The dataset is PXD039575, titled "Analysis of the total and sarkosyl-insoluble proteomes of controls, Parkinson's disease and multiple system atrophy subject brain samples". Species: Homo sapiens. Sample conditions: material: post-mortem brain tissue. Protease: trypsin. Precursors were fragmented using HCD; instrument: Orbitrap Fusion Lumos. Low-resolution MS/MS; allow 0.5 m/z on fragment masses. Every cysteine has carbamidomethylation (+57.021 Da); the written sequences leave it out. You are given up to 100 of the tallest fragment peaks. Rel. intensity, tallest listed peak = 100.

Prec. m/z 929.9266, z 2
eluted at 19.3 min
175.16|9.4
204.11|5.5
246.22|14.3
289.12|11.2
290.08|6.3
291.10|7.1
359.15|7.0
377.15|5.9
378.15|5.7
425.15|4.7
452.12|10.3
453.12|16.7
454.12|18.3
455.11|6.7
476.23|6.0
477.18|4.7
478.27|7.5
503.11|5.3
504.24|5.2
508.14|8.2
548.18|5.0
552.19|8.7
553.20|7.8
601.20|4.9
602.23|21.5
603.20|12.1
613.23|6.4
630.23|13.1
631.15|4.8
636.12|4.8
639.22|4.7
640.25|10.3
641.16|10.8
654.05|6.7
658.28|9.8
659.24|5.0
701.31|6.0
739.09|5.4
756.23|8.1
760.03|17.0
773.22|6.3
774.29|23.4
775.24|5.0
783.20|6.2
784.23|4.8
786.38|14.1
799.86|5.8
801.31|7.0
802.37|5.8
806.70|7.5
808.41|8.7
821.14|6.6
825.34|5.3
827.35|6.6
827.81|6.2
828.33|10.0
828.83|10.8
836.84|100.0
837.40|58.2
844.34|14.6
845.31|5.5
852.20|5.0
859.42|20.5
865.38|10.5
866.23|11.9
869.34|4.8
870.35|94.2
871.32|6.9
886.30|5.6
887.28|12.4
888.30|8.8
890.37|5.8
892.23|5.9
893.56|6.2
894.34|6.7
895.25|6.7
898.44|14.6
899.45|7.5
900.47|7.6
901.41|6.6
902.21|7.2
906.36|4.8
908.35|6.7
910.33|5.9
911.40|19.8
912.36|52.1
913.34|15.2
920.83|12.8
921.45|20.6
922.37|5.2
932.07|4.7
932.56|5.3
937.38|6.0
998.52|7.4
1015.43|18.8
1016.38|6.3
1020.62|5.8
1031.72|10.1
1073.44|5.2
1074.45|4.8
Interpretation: ADGPPGPHDGGDRPSAEAR
ID confidence: 99%
PTMs: none
Mass error: +1.7 ppm
Share of listed intensity explained: 24%
Cleavages seen: 8 of 18
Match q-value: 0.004
Protein match: TBC1 domain family member 10B (TBC1D10B, Q4KMP7)
Taxon: Homo sapiens
Ion assignments:
y1: 175.16
y2: 246.22
y10++: 508.14
y6-NH3: 613.23
y6: 630.23
y6 13C: 631.15
a8: 701.31
y15++: 760.03
y7: 786.38
y16++: 808.41
y17++: 836.84
b9: 844.34
b9 13C: 845.31
p-H2O++: 920.83
y10-NH3: 998.52
y10: 1015.43
y10 13C: 1016.38
b12: 1073.44